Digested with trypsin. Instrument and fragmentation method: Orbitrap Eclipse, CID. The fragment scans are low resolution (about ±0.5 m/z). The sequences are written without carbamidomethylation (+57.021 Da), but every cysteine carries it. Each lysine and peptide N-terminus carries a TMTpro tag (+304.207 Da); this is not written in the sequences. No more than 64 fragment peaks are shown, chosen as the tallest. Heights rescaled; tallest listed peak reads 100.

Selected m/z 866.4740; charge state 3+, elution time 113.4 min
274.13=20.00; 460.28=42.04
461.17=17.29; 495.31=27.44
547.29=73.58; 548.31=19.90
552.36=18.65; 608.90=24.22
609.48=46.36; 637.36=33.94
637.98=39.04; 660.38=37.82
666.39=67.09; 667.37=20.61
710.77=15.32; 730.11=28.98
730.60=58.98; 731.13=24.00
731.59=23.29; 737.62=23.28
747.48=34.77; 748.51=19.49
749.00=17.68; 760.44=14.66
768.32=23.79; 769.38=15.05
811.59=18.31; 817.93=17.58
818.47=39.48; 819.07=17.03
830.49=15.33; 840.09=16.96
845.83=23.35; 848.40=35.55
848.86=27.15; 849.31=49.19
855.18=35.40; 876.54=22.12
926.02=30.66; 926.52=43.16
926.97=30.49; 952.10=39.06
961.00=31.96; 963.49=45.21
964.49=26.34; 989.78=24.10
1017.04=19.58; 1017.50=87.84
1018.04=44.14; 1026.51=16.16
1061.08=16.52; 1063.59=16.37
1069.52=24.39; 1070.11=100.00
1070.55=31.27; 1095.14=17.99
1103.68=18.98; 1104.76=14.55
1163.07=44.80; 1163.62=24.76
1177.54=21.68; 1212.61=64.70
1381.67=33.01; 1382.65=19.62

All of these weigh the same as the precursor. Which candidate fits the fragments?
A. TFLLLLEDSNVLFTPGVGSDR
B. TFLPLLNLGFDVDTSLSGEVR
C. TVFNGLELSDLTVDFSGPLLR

Choice B (TFLPLLNLGFDVDTSLSGEVR).

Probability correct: 0.99
Peak annotations:
| m/z | ion |
|---|---|
| 460.28 | y4 |
| 547.29 | y5 |
| 660.38 | y6 |
| 747.48 | y7 |
| 848.40 | y8 |
| 963.49 | y9 |
| 1177.54 | y11 |
| 1381.67 | y13 |
| 666.39 | b3 |
| 876.54 | b5 |
| 989.78 | b6 |
| 495.31 | b6^2 |
| 1103.68 | b7 |
| 552.36 | b7^2 |
| 608.90 | b8^2 |
| 768.32 | b11^2 |
| 818.47 | b12^2 |
| 926.02 | b14^2 |
| 1026.51 | b16^2 |
| 1069.52 | b17^2 |
| 1163.07 | b19^2 |
| 1212.61 | b20^2 |
| 830.49 | y8-H2O |
| 1017.04 | b16-H2O^2 |
| 274.13 | y2 or y5^2 |
| 461.17 | y4 M+1 |
| 548.31 | y5 M+1 |
| 667.37 | b3 M+1 |
| 748.51 | y7 M+1 |
| 964.49 | y9 M+1 |
| 1104.76 | b7 M+1 |
| 1382.65 | y13 M+1 |